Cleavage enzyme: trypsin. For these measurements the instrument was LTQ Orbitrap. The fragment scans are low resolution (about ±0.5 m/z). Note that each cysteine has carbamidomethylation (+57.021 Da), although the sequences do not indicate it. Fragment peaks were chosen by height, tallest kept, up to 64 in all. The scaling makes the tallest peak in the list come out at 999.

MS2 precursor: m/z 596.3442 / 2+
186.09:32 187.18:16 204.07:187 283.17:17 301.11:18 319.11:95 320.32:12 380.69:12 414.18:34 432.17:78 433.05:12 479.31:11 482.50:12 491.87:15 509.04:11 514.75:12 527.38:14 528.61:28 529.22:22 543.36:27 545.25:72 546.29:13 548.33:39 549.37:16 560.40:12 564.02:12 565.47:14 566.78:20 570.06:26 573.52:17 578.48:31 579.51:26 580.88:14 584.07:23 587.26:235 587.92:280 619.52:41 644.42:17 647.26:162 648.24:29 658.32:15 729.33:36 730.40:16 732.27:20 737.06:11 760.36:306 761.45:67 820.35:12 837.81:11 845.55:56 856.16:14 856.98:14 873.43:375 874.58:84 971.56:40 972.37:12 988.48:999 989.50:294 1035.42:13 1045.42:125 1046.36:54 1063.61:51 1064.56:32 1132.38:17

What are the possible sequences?
RYNNVLLDGK
Certainty: 0.99

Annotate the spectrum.
186.09,y2-H2O
204.07,y2
319.11,y3
414.18,y4-H2O
432.17,y4
433.05,y4 13C
545.25,y5
546.29,y5 13C
548.33,b4
549.37,b4 13C
587.26,p-H2O++
647.26,b5
648.24,b5 13C
760.36,b6
761.45,b6 13C
873.43,b7
874.58,b7 13C
971.56,b8-NH3
972.37,b8-NH3 13C
988.48,b8
989.50,b8 13C
1045.42,b9
1046.36,b9 13C

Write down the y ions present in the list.
y2, y3, y4 and y5.